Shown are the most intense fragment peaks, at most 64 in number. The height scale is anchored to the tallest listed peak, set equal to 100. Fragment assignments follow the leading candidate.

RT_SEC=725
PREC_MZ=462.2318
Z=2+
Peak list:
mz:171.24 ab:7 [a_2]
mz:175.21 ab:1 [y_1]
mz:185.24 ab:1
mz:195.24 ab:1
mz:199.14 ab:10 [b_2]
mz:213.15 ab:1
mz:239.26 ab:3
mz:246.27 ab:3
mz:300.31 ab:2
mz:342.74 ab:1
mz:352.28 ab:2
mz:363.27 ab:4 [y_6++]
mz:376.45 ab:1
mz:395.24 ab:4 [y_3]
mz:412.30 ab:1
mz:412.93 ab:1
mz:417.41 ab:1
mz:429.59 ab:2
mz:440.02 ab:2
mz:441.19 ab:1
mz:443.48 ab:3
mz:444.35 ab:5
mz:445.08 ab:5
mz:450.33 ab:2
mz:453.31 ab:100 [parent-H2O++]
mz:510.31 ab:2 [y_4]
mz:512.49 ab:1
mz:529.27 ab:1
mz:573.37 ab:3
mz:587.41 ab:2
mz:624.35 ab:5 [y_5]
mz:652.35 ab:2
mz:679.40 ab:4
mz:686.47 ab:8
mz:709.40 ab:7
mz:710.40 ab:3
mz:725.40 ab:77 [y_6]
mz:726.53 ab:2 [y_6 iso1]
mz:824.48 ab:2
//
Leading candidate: VVTNDGYR, probability 99%
Calculated monoisotopic mass: 922.4508 Da | Precursor error: -1.9 ppm | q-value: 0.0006

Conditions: Species sampled: Magallana gigas. The sample: material: gill mitochondria. Proteins were digested with trypsin. Frag. method: CID. MS2 resolution: low (0.5 m/z tolerance).